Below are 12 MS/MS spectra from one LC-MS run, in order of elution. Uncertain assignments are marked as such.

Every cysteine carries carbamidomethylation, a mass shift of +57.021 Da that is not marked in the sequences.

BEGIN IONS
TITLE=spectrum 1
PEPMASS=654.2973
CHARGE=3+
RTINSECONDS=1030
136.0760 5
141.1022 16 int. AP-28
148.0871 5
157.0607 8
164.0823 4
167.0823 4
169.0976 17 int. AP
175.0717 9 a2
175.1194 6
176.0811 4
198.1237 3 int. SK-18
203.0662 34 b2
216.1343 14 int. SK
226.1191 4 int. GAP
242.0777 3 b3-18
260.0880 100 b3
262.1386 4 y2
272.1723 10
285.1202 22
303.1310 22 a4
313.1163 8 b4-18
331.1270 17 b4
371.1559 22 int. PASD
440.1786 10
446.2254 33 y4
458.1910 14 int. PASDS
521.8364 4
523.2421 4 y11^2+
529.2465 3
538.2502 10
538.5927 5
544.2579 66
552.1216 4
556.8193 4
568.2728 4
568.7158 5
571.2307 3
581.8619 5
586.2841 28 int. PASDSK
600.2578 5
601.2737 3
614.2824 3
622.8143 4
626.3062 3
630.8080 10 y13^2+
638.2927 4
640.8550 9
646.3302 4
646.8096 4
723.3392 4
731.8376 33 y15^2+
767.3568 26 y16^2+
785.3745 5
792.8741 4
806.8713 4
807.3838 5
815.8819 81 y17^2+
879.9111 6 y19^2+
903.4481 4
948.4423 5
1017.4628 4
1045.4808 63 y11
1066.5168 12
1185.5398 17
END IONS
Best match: SDGAPASDSKPGSSEAAPSS(+27.99)K (likely, 70%) / SDGAPASDSKPGSSEAAPS(+27.99)SK (unlikely, 20%)
The fragments leave the site open.
Source protein: Brain acid soluble protein 1 (BASP1, P80723); Position in protein: 164-184

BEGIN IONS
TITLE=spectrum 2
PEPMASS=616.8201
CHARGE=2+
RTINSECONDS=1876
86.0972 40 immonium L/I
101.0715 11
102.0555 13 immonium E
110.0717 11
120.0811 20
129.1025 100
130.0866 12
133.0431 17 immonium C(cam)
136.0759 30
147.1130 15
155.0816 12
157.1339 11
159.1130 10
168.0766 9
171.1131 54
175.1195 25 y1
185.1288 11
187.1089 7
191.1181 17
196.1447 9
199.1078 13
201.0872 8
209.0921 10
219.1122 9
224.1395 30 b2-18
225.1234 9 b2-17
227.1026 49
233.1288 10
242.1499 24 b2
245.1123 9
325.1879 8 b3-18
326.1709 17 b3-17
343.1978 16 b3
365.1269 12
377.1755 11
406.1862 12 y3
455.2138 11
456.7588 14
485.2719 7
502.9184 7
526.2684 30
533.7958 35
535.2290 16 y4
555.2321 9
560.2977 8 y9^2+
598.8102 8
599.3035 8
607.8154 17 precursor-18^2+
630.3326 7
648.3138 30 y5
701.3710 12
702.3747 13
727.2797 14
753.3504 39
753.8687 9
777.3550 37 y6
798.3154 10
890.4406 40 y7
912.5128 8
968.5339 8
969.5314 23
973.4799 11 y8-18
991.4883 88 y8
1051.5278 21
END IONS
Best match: (+42.01)-AKTLEIEACR (probable, 85%)
Modifications: acetylation on the N-terminus

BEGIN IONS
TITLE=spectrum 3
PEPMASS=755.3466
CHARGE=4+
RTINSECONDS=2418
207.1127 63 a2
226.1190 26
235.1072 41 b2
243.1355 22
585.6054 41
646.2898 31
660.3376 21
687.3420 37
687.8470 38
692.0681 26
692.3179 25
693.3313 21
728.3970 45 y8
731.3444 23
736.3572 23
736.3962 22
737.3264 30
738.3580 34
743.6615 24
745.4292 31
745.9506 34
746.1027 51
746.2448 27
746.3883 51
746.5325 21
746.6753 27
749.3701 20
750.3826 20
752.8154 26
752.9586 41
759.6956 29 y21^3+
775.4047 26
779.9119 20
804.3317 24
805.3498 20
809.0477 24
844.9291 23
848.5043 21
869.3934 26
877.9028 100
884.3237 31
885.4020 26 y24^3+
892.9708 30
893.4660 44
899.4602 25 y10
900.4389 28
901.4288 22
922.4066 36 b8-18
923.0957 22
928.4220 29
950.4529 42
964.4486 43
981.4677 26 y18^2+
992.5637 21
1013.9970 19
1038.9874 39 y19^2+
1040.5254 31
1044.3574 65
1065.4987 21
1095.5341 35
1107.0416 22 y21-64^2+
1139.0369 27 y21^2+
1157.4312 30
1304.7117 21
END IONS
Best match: YAQDDFSLDENECRVM(+15.99)KGNPSATAGPK with an M+2 precursor (probable, 90%)
Modifications: oxidation on M16

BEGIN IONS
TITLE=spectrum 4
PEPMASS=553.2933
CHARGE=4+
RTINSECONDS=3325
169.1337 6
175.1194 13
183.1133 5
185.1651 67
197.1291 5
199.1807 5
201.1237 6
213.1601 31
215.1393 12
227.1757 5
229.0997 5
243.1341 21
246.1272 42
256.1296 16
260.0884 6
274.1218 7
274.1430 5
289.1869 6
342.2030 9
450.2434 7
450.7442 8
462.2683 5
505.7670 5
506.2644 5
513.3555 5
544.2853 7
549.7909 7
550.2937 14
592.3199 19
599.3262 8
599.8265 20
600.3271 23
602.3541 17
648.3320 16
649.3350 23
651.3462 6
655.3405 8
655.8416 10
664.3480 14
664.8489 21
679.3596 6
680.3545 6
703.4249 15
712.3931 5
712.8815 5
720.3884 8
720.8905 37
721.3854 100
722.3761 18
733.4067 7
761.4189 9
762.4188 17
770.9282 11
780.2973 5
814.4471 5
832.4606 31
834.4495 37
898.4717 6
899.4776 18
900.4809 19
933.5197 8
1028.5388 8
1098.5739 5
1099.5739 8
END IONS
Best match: unknown

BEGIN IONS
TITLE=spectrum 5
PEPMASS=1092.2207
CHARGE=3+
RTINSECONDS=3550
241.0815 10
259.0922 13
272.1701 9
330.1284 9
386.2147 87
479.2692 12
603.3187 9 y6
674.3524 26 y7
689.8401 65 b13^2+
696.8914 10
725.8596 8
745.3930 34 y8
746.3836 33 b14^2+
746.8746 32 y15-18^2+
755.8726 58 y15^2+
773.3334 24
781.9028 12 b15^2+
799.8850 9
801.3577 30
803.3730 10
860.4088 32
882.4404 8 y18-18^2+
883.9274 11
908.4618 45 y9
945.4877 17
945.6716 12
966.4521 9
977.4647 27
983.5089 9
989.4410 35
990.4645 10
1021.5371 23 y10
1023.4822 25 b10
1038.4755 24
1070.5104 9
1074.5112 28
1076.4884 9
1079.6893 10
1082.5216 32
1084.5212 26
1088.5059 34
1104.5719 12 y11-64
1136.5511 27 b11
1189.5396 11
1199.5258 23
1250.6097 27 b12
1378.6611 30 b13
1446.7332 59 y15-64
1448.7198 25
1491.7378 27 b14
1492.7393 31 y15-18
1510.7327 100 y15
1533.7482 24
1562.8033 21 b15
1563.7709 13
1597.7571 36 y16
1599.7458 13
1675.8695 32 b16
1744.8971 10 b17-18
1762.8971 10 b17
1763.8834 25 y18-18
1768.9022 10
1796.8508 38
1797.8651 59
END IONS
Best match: AITSAQGEHQINQIALSPSGTM(+15.99)LYAASGNAVR with an M+2 precursor (probable, 90%)
Modifications: oxidation on M22; Source protein: Kinesin-like protein KIF21B (KIF21B, O75037); Position in protein: 1405-1436

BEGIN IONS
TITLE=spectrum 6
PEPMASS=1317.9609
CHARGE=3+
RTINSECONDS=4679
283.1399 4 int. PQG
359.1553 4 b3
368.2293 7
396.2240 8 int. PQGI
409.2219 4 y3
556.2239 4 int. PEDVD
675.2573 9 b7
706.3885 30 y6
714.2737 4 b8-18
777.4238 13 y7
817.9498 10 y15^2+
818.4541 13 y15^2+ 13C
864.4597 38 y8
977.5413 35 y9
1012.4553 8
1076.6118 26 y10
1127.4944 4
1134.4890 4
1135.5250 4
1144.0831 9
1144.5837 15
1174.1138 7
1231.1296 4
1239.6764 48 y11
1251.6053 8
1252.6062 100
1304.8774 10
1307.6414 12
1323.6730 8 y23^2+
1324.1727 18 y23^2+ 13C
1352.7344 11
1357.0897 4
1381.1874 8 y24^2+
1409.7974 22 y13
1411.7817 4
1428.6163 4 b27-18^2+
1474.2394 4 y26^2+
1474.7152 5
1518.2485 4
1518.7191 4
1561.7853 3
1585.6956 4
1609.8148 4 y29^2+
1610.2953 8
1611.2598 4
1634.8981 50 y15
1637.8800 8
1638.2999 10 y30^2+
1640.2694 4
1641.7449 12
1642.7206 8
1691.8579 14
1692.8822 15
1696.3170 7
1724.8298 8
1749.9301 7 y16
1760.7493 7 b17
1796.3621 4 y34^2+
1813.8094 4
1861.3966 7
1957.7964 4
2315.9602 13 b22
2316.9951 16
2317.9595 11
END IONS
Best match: TQEGSGDGPSSSVDWNRPEDVDPQGIYVISAPSIYAR with an M+2 precursor (confident, 98%)
Modifications: none; Source protein: Delta-like protein 3 (DLL3, Q9NYJ7); Position in protein: 549-585

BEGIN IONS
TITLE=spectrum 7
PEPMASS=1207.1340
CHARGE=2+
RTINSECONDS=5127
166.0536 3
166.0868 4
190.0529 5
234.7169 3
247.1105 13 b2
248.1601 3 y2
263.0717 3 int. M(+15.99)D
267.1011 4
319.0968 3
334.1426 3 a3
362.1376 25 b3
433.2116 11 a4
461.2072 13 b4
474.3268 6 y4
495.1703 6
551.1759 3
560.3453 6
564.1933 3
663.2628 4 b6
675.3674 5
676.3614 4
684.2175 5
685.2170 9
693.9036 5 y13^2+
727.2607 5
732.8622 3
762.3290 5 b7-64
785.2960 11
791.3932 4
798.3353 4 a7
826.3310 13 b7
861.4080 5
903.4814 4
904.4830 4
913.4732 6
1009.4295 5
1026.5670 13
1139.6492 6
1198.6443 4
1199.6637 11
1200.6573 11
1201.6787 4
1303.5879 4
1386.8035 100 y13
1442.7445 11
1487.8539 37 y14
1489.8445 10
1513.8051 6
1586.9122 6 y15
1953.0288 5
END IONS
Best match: VM(+15.99)DVSDYVTPPQGTSVFVIITK with an M+1 precursor (probable, 90%)
Modifications: oxidation on M2

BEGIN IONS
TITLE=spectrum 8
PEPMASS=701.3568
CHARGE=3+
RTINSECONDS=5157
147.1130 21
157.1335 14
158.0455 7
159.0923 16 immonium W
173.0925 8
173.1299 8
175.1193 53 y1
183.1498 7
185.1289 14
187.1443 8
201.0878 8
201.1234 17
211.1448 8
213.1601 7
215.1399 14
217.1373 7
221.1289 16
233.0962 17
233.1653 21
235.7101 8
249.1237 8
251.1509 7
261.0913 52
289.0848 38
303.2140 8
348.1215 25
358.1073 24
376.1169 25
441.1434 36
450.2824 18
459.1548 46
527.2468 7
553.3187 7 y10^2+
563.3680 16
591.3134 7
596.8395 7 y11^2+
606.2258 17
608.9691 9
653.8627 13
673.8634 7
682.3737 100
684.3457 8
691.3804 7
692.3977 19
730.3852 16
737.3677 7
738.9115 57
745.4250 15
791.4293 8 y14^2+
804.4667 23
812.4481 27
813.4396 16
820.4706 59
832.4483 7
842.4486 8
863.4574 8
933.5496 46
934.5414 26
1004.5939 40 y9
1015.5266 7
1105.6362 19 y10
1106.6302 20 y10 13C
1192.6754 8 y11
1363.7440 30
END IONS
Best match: EWTTYPESTVGTLMSKLR with an M+3 precursor (possible, 45%)

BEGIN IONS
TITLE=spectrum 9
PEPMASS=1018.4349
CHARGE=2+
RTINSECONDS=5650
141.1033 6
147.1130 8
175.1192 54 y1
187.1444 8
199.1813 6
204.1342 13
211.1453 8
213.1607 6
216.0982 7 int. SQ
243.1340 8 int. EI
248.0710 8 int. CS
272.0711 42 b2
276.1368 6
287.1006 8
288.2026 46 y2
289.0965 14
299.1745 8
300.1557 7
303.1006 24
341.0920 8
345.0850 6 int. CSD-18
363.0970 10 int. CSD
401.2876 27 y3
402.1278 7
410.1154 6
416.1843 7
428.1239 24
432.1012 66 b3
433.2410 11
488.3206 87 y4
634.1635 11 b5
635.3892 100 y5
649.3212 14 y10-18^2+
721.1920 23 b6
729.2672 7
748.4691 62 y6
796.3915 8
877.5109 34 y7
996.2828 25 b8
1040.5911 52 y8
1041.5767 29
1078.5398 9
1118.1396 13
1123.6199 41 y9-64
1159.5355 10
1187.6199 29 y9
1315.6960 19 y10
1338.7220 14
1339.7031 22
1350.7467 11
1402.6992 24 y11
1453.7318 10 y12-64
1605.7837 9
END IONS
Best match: CQ(-17.03)CSDSQM(+15.99)YEIFSIIR (likely, 75%)

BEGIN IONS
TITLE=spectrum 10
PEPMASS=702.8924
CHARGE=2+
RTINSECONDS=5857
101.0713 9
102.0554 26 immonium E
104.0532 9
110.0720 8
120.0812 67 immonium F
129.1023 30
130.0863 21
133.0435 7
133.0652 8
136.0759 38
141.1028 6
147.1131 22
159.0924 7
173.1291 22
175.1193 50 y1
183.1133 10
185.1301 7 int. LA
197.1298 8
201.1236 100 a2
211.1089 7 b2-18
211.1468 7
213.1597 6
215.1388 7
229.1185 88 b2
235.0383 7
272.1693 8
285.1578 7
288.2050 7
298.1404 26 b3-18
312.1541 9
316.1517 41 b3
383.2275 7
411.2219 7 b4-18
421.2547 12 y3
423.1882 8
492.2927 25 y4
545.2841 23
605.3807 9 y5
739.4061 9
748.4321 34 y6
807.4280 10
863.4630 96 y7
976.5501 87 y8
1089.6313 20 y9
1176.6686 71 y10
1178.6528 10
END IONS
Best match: VESLLDE(+14.02)LAFVR (probable, 90%)
Modifications: methylation on E7

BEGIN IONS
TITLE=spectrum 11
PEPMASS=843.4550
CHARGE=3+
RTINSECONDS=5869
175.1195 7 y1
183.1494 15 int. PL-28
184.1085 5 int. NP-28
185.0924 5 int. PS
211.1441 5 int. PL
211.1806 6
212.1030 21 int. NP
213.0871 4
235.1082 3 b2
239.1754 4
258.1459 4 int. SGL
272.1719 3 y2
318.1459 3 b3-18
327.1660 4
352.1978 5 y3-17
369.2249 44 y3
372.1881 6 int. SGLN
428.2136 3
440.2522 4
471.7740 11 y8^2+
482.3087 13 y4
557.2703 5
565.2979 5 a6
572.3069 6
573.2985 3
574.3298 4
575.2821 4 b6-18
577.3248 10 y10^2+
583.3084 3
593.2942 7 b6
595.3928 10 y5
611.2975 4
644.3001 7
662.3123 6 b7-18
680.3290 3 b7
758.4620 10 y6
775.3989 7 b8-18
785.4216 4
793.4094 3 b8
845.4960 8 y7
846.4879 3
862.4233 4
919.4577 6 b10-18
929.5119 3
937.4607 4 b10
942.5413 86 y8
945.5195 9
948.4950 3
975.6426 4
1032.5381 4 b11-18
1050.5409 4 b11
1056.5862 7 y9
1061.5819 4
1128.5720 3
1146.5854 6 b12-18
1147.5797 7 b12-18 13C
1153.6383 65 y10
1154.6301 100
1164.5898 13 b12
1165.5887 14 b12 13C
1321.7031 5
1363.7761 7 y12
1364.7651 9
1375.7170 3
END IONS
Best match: FSTSGLSISGLNPLPNPSYLLPPR with an M+1 precursor (possible, 50%) / FSTSGLSISGLN(+0.98)PLPNPSYLLPPR (unlikely, 30%)
Either deamidation, or the instrument picked a heavier isotope.

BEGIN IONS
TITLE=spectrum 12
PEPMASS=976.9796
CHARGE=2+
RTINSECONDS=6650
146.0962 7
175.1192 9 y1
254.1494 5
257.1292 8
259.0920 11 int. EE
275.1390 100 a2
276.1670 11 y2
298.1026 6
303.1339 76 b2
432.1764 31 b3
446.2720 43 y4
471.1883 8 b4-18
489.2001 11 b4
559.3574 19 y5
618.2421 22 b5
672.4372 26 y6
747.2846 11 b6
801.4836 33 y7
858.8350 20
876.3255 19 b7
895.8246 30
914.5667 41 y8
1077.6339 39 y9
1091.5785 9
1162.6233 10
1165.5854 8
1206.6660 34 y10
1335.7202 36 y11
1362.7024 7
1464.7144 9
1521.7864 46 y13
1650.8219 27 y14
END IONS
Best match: (+26.02)-EFEGEEEYLEILGITR (probable, 90%)
Modifications: an acetaldehyde adduct on the N-terminus

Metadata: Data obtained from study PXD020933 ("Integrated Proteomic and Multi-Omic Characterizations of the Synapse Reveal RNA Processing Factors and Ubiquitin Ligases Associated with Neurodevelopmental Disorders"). The study's record names Homo sapiens and Mus musculus. Proteins were proteolysed with trypsin. Data were collected with HCD fragmentation on Q Exactive.